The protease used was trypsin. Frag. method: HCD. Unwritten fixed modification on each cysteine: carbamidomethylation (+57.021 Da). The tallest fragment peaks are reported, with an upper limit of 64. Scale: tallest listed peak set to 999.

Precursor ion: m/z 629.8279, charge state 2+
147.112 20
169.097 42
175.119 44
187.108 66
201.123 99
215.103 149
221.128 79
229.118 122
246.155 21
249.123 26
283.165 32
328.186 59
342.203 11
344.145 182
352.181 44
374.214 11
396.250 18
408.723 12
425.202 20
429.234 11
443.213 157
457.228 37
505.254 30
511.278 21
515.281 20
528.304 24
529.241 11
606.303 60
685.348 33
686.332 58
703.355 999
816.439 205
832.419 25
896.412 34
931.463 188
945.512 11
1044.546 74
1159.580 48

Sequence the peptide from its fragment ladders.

The neutral mass is 1257.641 Da for the 2+ precursor at m/z 629.8279.

y ladder (C-terminus first), start = water + proton (19.018):
y1 175.119: +156.101 = R
y2 246.155: +71.036 = A
y3 374.214: +128.059 = Q
y4 505.254: +131.040 = M
y5 606.303: +101.049 = T
y6 703.355: +97.052 = P
y7 816.439: +113.084 = L/I
y8 931.463: +115.024 = D
y9 1044.546: +113.083 = L/I
y10 1159.580: +115.034 = D
MH+ minus the last y ion: 99.07 = V

b-ion ladder, read starting at the N-terminus, from a single proton (1.007):
b2 215.103: +214.096 = a gap that could be D + V
b3 328.186: +113.083 = L/I
b4 443.213: +115.027 = D

We match the spectrum to VDLDLPTMQAR, calculated mass 1257.639 Da. These steps cannot tell L from I.

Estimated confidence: 99%
Fragment assignments: 175.119 = y1, 187.108 = a2, 201.123 = internal DL-CO, 215.103 = b2, 229.118 = internal DL, 246.155 = y2, 328.186 = b3, 342.203 = internal LDL, 344.145 = internal DLD, 352.181 = y6++, 374.214 = y3, 408.723 = y7++, 425.202 = b4-H2O, 443.213 = b4, 457.228 = y8-H2O++, 505.254 = y4, 529.241 = internal PTMQA, 606.303 = y5, 685.348 = y6-H2O, 686.332 = y6-NH3, 703.355 = y6, 816.439 = y7, 931.463 = y8, 1044.546 = y9, 1159.580 = y10